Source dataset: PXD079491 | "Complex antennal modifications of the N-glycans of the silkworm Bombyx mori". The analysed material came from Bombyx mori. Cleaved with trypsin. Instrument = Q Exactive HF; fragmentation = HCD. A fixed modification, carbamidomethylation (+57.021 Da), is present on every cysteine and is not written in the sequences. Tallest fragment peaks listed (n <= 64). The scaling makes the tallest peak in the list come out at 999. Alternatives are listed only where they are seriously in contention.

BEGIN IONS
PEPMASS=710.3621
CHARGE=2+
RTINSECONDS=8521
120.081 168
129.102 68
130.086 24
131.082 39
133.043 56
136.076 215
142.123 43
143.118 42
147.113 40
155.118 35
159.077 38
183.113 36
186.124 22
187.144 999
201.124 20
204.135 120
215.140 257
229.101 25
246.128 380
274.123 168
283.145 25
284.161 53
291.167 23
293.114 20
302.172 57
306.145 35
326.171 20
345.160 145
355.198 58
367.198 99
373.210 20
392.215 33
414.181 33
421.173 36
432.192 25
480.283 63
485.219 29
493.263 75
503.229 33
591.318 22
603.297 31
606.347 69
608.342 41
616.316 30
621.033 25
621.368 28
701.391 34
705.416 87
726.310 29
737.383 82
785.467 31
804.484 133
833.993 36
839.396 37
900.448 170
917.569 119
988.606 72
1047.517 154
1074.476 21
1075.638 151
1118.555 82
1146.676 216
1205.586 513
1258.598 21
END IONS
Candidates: {"TISAFYEQLYGK": "99%"}
Error: +1.0 ppm
Matched intensity: 61%
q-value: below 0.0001
Neutral mass: 1418.710 Da
Interpreted peaks: {"imm(F)": 120.081, "y1-H2O": 129.102, "y1-NH3": 130.086, "int(SA-CO)": 131.082, "imm(Y)": 136.076, "y1": 147.113, "int(SA)": 159.077, "int(IS-H2O)": 183.113, "y2-H2O": 186.124, "a2": 187.144, "int(IS)": 201.124, "y2": 204.135, "b2": 215.140, "b3-H2O": 284.161, "int(YE)": 293.114, "b3": 302.172, "int(SAF)": 306.145, "b4-H2O": 355.198, "y3": 367.198, "b4": 373.210, "int(YEQ)": 421.173, "y4": 480.283, "y5-NH3": 591.318, "y10 2+": 603.297, "y5": 608.342, "y6": 737.383, "y7": 900.448, "y8": 1047.517, "y9": 1118.555, "y10": 1205.586}
Likely co-fragmented peptide: CLASAIVVITTSGK, charge 2, m/z 710.40; its peaks: b2 274.123, y3 291.167, b3 345.160, y4 392.215, b4 432.192, y5 493.263, b5 503.229, y6 606.347, b6 616.316, y7 705.416, y8 804.484, y9 917.569, y10 988.606, y11 1075.638, y12 1146.676